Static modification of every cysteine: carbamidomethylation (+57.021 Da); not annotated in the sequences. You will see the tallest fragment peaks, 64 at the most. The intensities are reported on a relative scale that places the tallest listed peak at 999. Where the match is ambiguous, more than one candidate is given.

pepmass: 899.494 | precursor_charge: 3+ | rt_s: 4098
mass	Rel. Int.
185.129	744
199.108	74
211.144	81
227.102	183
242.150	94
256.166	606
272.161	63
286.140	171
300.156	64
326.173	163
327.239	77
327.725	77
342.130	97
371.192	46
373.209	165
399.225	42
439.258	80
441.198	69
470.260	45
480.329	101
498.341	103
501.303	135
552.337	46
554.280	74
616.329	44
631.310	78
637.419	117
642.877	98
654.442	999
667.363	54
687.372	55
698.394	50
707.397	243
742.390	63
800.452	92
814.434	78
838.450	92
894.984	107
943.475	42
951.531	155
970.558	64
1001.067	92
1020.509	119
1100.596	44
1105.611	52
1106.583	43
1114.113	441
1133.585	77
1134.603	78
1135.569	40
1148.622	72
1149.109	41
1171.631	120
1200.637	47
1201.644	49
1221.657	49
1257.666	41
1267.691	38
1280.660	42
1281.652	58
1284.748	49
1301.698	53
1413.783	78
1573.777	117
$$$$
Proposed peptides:
1) ALAVDPEVLLFDEPFSALDPLIRR, probability 90%
Modified residues: none
Elemental formula: C125H198N30O36
Theoretical neutral mass: 2695.4585 Da
Share of listed intensity explained: 71%
Bonds covered: 11 of 23
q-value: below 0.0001
Species: Streptomyces peucetius
Residues the ladder does not order: A1-L2, P6-E7, F11-D12, P14-D19, P20-R24
Interpreted peaks:
654.442	y5
185.129	b2
256.166	b3
1114.113	y19(2+)
707.397	y12(2+)
227.102	internal PE
286.140	internal AVD
326.173	internal PEV
951.531	y16(2+)
1171.631	y20(2+)
637.419	y5-17
894.984	y15(2+)
480.329	internal PLIR
642.877	y11(2+)
342.130	internal DPE
838.450	y14(2+)
1001.067	y17(2+)
211.144	internal PL
439.258	internal PEVL
631.310	internal PFSALD
1413.783	y12
327.725	y5(2+)
199.108	internal PE-28
441.198	internal VDPE
300.156	internal ALD
272.161	internal SAL
1105.611	y19-17(2+)
698.394	y12-18(2+)
1284.748	y11
552.337	internal PEVLL
470.260	b5
399.225	internal LAVD

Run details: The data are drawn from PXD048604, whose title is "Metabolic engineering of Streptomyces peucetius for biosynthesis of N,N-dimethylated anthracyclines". Source species: Streptomyces peucetius subsp. caesius. Digestion was done with trypsin. Setup: Q Exactive HF, HCD.